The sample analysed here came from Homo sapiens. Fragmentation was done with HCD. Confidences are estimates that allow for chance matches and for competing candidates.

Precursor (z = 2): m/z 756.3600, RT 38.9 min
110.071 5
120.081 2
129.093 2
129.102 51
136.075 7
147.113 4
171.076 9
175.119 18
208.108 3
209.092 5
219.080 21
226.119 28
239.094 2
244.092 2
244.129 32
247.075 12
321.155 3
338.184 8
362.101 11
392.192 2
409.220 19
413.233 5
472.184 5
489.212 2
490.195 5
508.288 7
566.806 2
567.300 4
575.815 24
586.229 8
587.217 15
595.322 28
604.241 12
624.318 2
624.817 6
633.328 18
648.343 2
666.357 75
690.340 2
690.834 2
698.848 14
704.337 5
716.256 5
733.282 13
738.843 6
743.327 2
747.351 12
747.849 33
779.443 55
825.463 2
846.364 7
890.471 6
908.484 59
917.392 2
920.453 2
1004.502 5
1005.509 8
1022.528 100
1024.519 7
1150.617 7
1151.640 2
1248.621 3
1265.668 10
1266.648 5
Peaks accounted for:
| m/z | ion |
|---|---|
| 175.119 | y1 |
| 338.184 | y2 |
| 409.220 | y3 |
| 508.288 | y4 |
| 595.322 | y5 |
| 666.357 | y6 |
| 779.443 | y7 |
| 908.484 | y8 |
| 1022.528 | y9 |
| 1150.617 | y10 |
| 575.815 | y10(2+) |
| 633.328 | y11(2+) |
| 698.848 | y12(2+) |
| 247.075 | b2 |
| 362.101 | b3 |
| 490.195 | b4 |
| 604.241 | b5 |
| 733.282 | b6 |
| 846.364 | b7 |
| 321.155 | y2-NH3 |
| 392.192 | y3-NH3 |
| 648.343 | y6-H2O |
| 890.471 | y8-H2O |
| 1005.509 | y9-NH3 |
| 566.806 | y10-H2O(2+) |
| 567.300 | y10-NH3(2+) |
| 1248.621 | y11-NH3 |
| 624.318 | y11-H2O(2+) |
| 624.817 | y11-NH3(2+) |
| 690.340 | y12-NH3(2+) |
| 472.184 | b4-H2O |
| 586.229 | b5-H2O |
| 587.217 | b5-NH3 |
| 716.256 | b6-NH3 |
| 219.080 | a2 |
| 747.351 | p-H2O(2+) |
| 747.849 | p-NH3(2+) |
| 244.092 | int NE |
| 244.129 | int DK |
| 489.212 | int MDKN |
| 136.075 | imm. Y |
Candidates, best first:
#1 DMDKNEIASVAYR | 99%
PTMs: none; Formula: C63H102N18O23S; Mass error: -2.1 ppm; Protein match: Eukaryotic translation initiation factor 3 subunit D (EIF3D, O15371); Position in protein: 347-359; Taxon: Homo sapiens; Observed mass: 1510.705 Da; Order taken from the database: none